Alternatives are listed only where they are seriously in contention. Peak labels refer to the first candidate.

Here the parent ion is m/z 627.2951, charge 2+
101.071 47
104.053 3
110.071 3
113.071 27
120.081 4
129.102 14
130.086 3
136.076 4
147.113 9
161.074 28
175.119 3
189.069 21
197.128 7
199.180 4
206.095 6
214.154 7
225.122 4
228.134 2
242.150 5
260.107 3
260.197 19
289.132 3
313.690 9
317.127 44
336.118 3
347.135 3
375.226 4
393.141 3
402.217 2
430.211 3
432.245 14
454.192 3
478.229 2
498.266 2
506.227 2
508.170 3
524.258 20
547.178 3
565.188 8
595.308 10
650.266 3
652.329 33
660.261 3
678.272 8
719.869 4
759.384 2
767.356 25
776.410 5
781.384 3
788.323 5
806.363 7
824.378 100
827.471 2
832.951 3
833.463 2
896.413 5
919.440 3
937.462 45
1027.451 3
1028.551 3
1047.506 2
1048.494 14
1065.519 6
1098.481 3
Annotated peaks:
  147.113 y1 +K
  260.197 y2 +L
  375.226 y3 +D
  432.245 y4 +G
  595.308 y5 +Y
  652.329 y6 +G
  767.356 y7 +N[Deamidated]
  824.378 y8 +G
  937.462 y9 +L
  1065.519 y10 +Q
  189.069 b2 +GM
  317.127 b3 +Q
  430.211 b4 +L
  129.102 y1-H2O
  130.086 y1-NH3
  806.363 y8-H2O
  1047.506 y10-H2O
  1048.494 y10-NH3
  524.258 y10-H2O++
  161.074 a2
  289.132 a3
  402.217 a4
  214.154 internal QL-CO
  242.150 internal QL
  260.107 internal MQ
  336.118 internal N[Deamidated]GY
  393.141 internal GN[Deamidated]GY
  101.071 Imm-Q
  104.053 Imm-M
  136.076 Imm-Y
Hits:
1. GMQLGN[Deamidated]GYGDLK (99%)
Formula: C53H84N14O19S; Theoretical neutral mass: 1252.5758 Da; Intensity explained: 77%; Cleavages seen: 10 of 11; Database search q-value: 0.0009; Residues whose order the peaks leave open: G1-M2

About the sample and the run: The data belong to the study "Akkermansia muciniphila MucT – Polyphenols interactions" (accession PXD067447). The sample was obtained from Akkermansia muciniphila ATCC BAA-835. The sample: strain: MucT (ATCC BAA-835); material: cells; medium: basal medium; treatment: vehicle control; time: 21 h. Digestion protease: trypsin. Instrument: Orbitrap Exploris 480, HCD.